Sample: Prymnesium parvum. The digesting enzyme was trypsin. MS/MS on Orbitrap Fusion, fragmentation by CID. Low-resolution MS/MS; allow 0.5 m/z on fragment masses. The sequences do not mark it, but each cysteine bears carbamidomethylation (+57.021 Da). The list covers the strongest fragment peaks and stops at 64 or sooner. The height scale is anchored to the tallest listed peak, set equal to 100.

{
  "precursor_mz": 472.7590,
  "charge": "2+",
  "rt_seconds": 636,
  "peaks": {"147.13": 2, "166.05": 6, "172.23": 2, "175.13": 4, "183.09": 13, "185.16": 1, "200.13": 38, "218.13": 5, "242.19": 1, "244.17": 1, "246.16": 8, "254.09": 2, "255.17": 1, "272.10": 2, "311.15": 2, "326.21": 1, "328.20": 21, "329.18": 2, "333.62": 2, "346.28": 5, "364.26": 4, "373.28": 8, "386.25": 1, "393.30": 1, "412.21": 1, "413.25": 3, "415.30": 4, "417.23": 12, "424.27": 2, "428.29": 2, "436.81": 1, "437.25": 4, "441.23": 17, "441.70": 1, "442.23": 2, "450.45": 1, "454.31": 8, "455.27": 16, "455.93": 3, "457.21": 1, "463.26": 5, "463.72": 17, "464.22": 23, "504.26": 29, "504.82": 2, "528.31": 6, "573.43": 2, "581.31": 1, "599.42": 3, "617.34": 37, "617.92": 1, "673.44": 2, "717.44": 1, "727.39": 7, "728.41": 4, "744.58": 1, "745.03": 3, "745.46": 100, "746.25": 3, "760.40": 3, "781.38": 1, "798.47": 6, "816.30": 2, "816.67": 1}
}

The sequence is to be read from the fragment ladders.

In neutral form, the 2+ precursor at m/z 472.7590 has a mass of 943.503 Da.

Series: y; read from: C-terminus; start: water plus a proton (19.018):
y2 218.13: +199.11 = a gap that fits A + K/Q (order open)
y3 346.28: +128.15 = K/Q
y4 417.23: +70.95 = A
y5 504.26: +87.03 = S
y6 617.34: +113.08 = L/I
y7 745.46: +128.12 = K/Q
From the final y ion to the whole peptide (MH+): 199.05 = a gap that fits A + K/Q (order open)

b ladder as read from the N-terminus, with a proton (1.007) as the base:
b2 200.13: +199.12 = a gap that fits A + K/Q (order open)
b3 328.20: +128.07 = K/Q
b4 441.23: +113.03 = L/I
b5 528.31: +87.08 = S
b? 798.47: +270.16 = a gap that fits N + R (order open)
What is left from the last b ion to MH+ less water: 128.03 = K/Q

The complement of y 218.13 lies 71.08 from b 798.47: A

Result: [199.12 Da](K/Q)LSA(K/Q)A(K/Q), incomplete where a mass is shown. Read L as L or I.

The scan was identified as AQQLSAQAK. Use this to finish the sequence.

199.12 = AQ (calculated 199.096)
Peptide mass: 943.509 Da (calculated).

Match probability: 0.99
Marked peaks: 218.13 -> y2 +AK, 346.28 -> y3 +Q, 417.23 -> y4 +A, 504.26 -> y5 +S, 617.34 -> y6 +L, 745.46 -> y7 +Q, 373.28 -> y7²⁺, 437.25 -> y8²⁺ +Q, 200.13 -> b2 +AQ, 328.20 -> b3 +Q, 441.23 -> b4 +L, 528.31 -> b5 +S, 798.47 -> b8 +AQA, 183.09 -> b2-NH3, 311.15 -> b3-NH3, 424.27 -> b4-NH3, 413.25 -> a4, 463.72 -> p-H2O²⁺